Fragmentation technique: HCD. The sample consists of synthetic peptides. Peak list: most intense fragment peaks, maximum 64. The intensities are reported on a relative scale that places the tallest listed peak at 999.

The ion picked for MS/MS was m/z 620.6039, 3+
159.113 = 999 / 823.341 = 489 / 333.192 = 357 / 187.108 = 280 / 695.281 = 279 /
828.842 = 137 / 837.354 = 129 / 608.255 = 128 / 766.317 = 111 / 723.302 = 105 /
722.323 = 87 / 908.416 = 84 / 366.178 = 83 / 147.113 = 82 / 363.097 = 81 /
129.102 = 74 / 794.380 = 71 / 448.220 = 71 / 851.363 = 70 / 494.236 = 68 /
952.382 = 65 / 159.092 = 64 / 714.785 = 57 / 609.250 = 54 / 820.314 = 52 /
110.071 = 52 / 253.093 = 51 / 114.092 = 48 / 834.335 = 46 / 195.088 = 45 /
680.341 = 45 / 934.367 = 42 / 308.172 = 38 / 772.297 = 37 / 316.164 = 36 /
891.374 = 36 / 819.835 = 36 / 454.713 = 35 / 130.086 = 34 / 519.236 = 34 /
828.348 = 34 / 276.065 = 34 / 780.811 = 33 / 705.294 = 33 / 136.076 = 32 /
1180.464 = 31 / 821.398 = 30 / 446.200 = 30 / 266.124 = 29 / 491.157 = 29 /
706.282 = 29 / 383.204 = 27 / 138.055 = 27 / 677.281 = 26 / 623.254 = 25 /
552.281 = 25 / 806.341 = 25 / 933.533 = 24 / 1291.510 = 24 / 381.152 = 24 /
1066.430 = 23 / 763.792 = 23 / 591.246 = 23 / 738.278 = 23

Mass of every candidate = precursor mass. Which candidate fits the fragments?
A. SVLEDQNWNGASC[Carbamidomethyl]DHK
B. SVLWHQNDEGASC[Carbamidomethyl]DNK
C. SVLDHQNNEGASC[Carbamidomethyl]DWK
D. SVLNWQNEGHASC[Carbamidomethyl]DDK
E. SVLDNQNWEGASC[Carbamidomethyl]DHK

Option C. Compare the matched b and y ions: 4 for A, 5 for B, 20 for C, 4 for D and 5 for E.

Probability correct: 99%
Marked peaks:
110.071	immonium H
129.102	y1-H2O
130.086	y1-NH3
147.113	y1
159.092	immonium W
159.113	a2
187.108	b2
253.093	int DH
266.124	int HQ
276.065	int C[Carbamidomethyl]D
316.164	y2-NH3
333.192	y2
363.097	int SC[Carbamidomethyl]D
366.178	int LDH
381.152	int DHQ
446.200	b8-NH3²⁺
448.220	y3
454.713	b8²⁺
494.236	int LDHQ
519.236	b9²⁺
552.281	b5
608.255	y4
680.341	b6
695.281	y5
714.785	y12-NH3²⁺
723.302	y12²⁺
766.317	y6
772.297	y13-NH3²⁺
780.811	y13²⁺
794.380	b7
823.341	y7
828.348	y14-H2O²⁺
828.842	y14-NH3²⁺
837.354	y14²⁺
908.416	b8
934.367	y8-H2O
952.382	y8
1066.430	y9
1180.464	y10
1291.510	y11-NH3